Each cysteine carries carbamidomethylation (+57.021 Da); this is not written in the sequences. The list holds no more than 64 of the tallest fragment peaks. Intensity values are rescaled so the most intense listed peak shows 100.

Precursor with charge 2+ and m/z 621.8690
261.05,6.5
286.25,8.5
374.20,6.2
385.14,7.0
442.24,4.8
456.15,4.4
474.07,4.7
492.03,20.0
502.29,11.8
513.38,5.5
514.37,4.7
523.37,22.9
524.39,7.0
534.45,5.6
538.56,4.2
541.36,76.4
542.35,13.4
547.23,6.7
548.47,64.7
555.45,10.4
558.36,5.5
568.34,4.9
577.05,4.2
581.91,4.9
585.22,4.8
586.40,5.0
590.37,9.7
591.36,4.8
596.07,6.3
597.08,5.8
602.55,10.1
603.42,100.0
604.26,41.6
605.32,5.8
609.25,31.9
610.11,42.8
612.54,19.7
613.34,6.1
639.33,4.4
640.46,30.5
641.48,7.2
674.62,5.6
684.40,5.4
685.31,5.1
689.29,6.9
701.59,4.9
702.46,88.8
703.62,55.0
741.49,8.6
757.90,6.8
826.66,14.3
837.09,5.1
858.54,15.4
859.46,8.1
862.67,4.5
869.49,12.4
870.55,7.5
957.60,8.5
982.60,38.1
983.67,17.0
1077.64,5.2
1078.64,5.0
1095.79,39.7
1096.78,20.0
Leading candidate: TLAVGVVTQLLE [99%]
Mods: none | Precursor mass error: +0.3 ppm | Share of listed intensity explained: 61% | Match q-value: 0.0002 | Source protein: Tr-type G domain-containing protein (CHLRE_13g565750v5, A0A2K3CZ89) | Protein positions: 717-728 | Protein's organism: Chlamydomonas reinhardtii | Order taken from the database: T1-A3
Peak assignments:
261.05  y2
286.25  b3
374.20  y3
385.14  b4
442.24  b5
502.29  y4
513.38  a6
523.37  b6-H2O
524.39  b6-H2O 13C
541.36  b6
542.35  b6 13C
586.40  y5-NH3
603.42  y5
604.26  y5 13C
640.46  b7
641.48  b7 13C
684.40  y6-H2O
702.46  y6
741.49  b8
858.54  y8
859.46  y8 13C
869.49  b9
870.55  b9 13C
957.60  y9
982.60  b10
983.67  b10 13C
1077.64  b11-H2O
1095.79  b11
1096.78  b11 13C

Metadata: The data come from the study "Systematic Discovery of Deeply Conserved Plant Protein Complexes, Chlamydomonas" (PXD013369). The sample originates from Chlamydomonas reinhardtii. Recorded for this sample: run type: fraction series; strain: UTEX 2337 (cell wall-less); material: whole cells; extract: nuclear extract (CelLytic PN kit); method: size exclusion fractionation (BioSep-SEC-s4000), Orbitrap Fusion; fraction: 27. Proteolysis: trypsin. Low-resolution MS/MS; allow 0.5 m/z on fragment masses.